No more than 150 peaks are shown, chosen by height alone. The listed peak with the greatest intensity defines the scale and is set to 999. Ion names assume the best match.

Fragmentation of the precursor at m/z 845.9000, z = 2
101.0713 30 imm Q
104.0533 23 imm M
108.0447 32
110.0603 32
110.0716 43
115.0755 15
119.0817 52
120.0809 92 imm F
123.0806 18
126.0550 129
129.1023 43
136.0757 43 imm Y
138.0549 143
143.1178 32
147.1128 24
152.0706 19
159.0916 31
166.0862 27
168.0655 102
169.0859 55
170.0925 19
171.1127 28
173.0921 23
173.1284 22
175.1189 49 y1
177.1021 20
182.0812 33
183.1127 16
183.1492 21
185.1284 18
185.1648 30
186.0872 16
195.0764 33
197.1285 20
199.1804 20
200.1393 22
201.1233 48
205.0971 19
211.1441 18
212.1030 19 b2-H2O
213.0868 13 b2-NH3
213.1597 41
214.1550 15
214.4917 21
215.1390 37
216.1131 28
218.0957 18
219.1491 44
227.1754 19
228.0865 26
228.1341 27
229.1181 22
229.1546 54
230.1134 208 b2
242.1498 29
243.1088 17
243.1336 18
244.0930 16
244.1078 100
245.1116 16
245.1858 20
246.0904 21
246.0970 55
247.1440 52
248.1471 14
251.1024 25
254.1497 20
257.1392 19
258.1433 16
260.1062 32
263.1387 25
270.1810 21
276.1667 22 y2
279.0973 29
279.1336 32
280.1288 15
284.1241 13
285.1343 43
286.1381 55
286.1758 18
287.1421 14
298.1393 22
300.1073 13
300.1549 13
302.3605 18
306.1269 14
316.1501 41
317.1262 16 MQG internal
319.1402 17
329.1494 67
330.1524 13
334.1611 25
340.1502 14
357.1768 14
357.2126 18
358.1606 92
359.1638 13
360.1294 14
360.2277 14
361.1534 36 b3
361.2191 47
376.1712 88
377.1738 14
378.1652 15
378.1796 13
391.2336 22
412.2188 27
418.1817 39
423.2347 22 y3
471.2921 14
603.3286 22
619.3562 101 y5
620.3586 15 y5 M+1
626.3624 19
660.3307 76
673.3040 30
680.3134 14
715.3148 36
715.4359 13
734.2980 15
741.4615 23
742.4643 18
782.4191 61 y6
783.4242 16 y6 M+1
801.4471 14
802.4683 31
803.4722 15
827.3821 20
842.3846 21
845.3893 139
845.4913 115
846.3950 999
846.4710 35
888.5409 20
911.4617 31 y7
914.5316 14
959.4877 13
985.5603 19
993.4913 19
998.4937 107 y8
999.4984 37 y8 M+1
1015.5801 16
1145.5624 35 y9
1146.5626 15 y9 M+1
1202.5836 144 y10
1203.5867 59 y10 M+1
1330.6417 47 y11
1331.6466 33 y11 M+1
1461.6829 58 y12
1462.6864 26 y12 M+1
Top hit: TQMQGFSEYPVFTR (99%)
PTMs: none
Molecular formula: C76H111N19O23S
Monoisotopic mass: 1689.7821 Da
Mass error: +2.0 ppm
Matched intensity: 22%
Bonds covered: 11 of 13
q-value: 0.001
Observed mass: 1689.785 Da
Stretches of unproven order: T1-Q2, P10-V11

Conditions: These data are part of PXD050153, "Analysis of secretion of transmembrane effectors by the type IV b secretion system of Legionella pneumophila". Derived from Legionella pneumophila. Protease used: trypsin. Recorded with HCD fragmentation (instrument: Q Exactive).